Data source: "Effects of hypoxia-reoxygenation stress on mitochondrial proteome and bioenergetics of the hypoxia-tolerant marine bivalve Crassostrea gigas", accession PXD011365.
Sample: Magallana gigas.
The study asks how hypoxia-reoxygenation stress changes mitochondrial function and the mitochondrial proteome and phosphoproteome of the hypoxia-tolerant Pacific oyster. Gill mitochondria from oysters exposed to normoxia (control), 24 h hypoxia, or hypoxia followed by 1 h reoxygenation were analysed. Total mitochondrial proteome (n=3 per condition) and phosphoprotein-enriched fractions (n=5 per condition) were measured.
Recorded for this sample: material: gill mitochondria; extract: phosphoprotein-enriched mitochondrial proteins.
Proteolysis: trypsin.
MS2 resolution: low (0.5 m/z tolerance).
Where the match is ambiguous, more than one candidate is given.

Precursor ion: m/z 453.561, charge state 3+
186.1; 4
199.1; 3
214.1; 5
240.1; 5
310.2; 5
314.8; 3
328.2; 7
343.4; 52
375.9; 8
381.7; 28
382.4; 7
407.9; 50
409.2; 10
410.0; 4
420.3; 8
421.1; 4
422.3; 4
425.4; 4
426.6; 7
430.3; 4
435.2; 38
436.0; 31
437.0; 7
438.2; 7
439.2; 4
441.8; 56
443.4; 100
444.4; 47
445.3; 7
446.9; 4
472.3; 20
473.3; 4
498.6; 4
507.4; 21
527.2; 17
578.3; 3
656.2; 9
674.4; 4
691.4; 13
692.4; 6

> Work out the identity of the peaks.
m/z 472.3: y(4)+
m/z 343.4: y(6)++ +GR
m/z 407.9: y(7)++ +E
m/z 443.4: y(8)++ +A
m/z 507.4: y(9)++ +Q
m/z 381.7: y(10)+++ +E
m/z 674.4: b(6)+
m/z 199.1: b(2)-H2O+
m/z 527.2: b(5)-H2O+
m/z 656.2: b(6)-H2O+
m/z 473.3: y(4)+ M+1

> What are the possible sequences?
ESEQAEGRPTVR (confidence 99%)

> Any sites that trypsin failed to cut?
No missed sites.

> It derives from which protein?
Neurobeachin (CGI_10022557, K1QET6), residues 1075 to 1086; it is shared, with other genes numbering 1.